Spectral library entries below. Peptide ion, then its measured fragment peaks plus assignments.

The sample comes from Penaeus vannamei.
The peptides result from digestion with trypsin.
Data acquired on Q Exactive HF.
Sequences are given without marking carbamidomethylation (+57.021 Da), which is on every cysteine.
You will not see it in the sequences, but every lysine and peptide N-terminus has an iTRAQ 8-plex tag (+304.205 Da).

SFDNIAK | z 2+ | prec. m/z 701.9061
110.071 : 0.24
141.093 : 0.09
143.101 : 0.20
143.110 : 0.15
145.100 : 0.37
145.110 : 0.12
147.110 : 0.08
163.111 : 0.18
174.131 : 0.13
175.119 : 0.09
188.111 : 0.08
201.182 : 1.00
203.183 : 0.11
219.192 : 0.73
221.194 : 0.11
226.118 : 0.20
305.209 : 0.23
313.044 : 0.17
323.219 : 0.11
339.202 : 0.10
341.039 : 0.12
374.231 : 0.13
392.242 : 0.21 (b1)
426.245 : 0.12
451.315 : 0.45 (y1)
522.354 : 0.24 (y2)
589.353 : 0.13
654.338 : 0.28 (b3)
684.385 : 0.07
692.905 : 0.08 (prec-H2O 2+)
749.483 : 0.15 (y4)
768.381 : 0.29 (b4)
853.471 : 0.08 (a5)
881.463 : 0.17 (b5)
952.501 : 0.15 (b6)
1063.497 : 0.08
1098.608 : 0.49
1184.626 : 0.14
1242.696 : 0.10
1260.713 : 0.11
Conf.: near certain, 99%

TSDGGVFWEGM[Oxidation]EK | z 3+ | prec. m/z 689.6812
110.071 : 0.22
130.065 : 0.09
136.075 : 0.17
143.101 : 0.21
143.109 : 0.20
145.099 : 0.48
145.110 : 0.10
159.091 : 0.38 (immonium W)
163.111 : 0.22
175.119 : 0.14
201.181 : 1.00
203.183 : 0.12
219.192 : 0.83
221.194 : 0.10
253.077 : 0.13
305.209 : 0.30 (tag ion)
323.216 : 0.12
404.278 : 0.12
440.277 : 0.12
451.314 : 0.58 (y1)
468.272 : 0.33
580.358 : 0.10 (y2)
582.315 : 0.17
598.384 : 0.26
608.311 : 0.10 (b3)
669.348 : 0.22
681.896 : 0.13
722.359 : 0.18 (b5)
764.417 : 0.09
782.431 : 0.15
784.416 : 0.10 (y4)
798.506 : 0.09
821.424 : 0.26 (b6)
912.545 : 0.17
929.502 : 0.12
968.493 : 0.19 (b7)
1075.606 : 0.71
1161.623 : 0.21
1219.689 : 0.13
1237.711 : 0.16
Conf.: near certain, 99%